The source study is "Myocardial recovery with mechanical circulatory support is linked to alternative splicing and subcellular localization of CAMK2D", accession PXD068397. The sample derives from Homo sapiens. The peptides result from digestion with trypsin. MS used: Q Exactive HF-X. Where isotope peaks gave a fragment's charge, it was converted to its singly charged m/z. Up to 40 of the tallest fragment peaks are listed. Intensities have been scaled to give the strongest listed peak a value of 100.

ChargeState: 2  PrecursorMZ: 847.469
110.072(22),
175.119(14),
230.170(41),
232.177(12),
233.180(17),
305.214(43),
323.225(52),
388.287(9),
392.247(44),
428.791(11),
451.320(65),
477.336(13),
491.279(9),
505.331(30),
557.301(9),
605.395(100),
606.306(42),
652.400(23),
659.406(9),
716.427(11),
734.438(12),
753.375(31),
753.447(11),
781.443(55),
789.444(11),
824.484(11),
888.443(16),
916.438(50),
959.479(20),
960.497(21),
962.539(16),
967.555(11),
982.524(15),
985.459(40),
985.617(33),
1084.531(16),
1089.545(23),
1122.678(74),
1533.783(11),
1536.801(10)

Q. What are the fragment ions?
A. 451.320 [y1 +K[+304.2071]], 605.395 [y3 +PG], 734.438 [y4 +Q[+0.9840]], 392.247 [b1 +[+304.2071]-S], 505.331 [b2 +I], 960.497 [b5 +YEY], 1089.545 [b6 +Q[+0.9840]], 716.427 [y4-18], 477.336 [a2], 305.214 [whole tag]

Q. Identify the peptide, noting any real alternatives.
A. [+304.2071]-SIYEYQ[+0.9840]PGK[+304.2071]
Reliability: firm, 99%